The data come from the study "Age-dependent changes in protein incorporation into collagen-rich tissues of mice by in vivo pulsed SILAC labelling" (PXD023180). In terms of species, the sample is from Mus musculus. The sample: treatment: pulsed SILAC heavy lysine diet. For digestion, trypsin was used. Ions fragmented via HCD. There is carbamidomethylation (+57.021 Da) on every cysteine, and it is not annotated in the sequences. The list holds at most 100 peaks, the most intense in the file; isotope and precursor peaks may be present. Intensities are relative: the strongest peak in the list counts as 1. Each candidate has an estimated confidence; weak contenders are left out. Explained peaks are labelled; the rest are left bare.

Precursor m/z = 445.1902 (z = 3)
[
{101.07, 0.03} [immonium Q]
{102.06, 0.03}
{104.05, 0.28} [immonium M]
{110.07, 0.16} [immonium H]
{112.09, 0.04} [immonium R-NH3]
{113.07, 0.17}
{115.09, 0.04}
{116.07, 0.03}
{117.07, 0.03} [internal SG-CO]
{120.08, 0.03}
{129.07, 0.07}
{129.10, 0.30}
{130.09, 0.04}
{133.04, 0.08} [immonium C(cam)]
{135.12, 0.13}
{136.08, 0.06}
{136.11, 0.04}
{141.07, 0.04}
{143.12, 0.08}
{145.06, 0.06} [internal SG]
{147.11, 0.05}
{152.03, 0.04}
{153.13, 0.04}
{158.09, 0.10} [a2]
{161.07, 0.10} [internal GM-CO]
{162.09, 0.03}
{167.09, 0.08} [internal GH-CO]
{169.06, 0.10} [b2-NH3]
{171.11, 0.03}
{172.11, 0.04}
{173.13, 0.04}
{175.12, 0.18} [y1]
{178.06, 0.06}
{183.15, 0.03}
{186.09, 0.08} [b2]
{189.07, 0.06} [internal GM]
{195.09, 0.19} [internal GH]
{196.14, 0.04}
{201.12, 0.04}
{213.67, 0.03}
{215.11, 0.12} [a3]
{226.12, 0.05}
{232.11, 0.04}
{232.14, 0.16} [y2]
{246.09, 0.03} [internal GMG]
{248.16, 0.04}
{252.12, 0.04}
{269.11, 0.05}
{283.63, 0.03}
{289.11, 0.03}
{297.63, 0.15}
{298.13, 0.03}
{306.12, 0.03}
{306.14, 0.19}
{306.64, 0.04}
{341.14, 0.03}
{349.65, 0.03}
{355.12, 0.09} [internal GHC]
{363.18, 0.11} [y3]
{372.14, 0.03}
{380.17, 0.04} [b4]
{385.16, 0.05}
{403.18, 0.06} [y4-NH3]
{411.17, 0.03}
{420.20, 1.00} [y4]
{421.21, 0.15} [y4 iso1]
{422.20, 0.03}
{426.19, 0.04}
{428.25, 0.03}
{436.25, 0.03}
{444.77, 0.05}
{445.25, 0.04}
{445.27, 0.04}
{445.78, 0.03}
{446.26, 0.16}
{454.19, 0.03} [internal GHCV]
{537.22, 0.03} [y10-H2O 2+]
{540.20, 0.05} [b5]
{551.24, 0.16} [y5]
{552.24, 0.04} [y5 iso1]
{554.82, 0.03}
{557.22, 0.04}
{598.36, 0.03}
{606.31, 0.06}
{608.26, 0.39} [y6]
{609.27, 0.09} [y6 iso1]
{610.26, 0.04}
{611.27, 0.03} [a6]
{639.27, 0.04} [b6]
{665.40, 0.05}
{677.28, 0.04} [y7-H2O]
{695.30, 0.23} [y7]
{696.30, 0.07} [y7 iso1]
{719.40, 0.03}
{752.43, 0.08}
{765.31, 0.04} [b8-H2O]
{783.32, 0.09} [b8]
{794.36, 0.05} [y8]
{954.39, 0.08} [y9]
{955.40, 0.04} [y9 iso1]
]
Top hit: GQGHCVSGMGMGR (0.99)
Calculated monoisotopic mass: 1332.5485 Da; Error: +0.2 ppm; Intensity explained: 60%; Backbone bonds with an ion: 10 of 12; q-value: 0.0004; Species: Mus musculus; Peptide ends: one end was not made by the enzyme